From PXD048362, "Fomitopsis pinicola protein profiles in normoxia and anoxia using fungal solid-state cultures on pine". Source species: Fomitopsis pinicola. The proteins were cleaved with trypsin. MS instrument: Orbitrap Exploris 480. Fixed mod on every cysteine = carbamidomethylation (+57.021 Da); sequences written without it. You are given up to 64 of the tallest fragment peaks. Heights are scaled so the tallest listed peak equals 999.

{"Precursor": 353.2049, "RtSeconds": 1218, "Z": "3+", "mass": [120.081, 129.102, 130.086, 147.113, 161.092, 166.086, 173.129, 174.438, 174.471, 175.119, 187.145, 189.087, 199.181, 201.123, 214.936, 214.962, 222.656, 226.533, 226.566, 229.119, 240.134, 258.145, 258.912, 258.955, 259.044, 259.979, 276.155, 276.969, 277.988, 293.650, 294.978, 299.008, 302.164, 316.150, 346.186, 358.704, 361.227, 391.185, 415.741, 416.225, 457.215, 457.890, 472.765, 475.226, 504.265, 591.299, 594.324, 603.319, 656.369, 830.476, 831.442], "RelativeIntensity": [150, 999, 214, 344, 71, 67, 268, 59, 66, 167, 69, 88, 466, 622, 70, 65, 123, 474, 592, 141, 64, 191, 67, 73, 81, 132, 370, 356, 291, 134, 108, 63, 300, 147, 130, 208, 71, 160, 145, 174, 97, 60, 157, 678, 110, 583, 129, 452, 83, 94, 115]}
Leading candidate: IIDLKENGR
Probability: 0.99
Other contenders: none close
Formula: C45H80N14O15
Theoretical neutral mass: 1056.5928 Da
Error: +0.1 ppm
Share of listed intensity explained: 28%
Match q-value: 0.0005
Precursor neutral mass: 1056.593 Da
Marked peaks:
  175.119 y1
  346.186 y3
  475.226 y4
  603.319 y5
  302.164 y5++
  358.704 y6++
  831.442 y7
  416.225 y7++
  472.765 y8++
  457.215 y4-H2O
  293.650 y5-NH3++
  199.181 a2